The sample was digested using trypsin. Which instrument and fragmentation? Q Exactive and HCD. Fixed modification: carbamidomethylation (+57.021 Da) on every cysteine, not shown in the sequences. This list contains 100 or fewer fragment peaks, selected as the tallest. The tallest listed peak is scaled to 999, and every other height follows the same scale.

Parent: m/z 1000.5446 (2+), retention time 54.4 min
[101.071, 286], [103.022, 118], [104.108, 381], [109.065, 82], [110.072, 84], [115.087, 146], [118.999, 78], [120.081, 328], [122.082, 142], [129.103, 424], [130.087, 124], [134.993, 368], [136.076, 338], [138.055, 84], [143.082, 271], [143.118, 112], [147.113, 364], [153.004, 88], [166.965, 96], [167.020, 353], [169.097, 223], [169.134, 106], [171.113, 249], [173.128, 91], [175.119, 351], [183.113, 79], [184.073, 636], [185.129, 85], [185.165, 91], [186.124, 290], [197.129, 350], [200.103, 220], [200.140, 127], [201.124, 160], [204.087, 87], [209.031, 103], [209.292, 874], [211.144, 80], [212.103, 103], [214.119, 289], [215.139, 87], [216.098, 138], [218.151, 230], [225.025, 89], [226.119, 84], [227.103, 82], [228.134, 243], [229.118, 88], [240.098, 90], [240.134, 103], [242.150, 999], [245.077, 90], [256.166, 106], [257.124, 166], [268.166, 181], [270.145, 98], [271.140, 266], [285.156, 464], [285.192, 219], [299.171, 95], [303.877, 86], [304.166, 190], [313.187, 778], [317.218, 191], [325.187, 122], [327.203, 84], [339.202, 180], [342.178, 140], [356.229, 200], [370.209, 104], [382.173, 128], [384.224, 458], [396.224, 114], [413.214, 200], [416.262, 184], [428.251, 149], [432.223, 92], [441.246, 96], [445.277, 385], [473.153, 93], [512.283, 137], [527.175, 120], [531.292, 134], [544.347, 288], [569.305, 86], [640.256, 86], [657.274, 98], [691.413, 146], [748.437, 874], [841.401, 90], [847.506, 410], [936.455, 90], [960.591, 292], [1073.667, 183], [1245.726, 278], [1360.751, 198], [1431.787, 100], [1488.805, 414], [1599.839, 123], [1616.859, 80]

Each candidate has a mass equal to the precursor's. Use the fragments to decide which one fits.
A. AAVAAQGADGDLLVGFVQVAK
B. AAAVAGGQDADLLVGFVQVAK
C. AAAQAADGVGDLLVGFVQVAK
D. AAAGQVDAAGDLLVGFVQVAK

The answer is A, AAVAAQGADGDLLVGFVQVAK. For the b and y ions, the match counts are 21 for A, 16 for B, 15 for C and 14 for D.

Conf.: 99%
Labelled peaks:
immonium Q 101.071
a(2) 115.087
immonium F 120.081
y(1)-H2O 129.103
y(1)-NH3 130.087
b(2) 143.082
y(1) 147.113
y(2)-H2O 200.140
y(2)-NH3 201.124
y(2) 218.151
b(3) 242.150
internal AQG 257.124
internal AAQ 271.140
a(4) 285.192
internal QVA 299.171
internal VGF 304.166
b(4) 313.187
y(3) 317.218
internal VQV 327.203
a(5) 356.229
internal VAAQ 370.209
b(5) 384.224
y(4)-NH3 428.251
internal GFVQ 432.223
y(4) 445.277
b(6) 512.283
y(5) 544.347
b(7) 569.305
y(6) 691.413
y(7) 748.437
y(8) 847.506
y(9) 960.591
y(10) 1073.667
y(12) 1245.726
y(13) 1360.751
y(14) 1431.787
y(15) 1488.805
y(16)-NH3 1599.839
y(16) 1616.859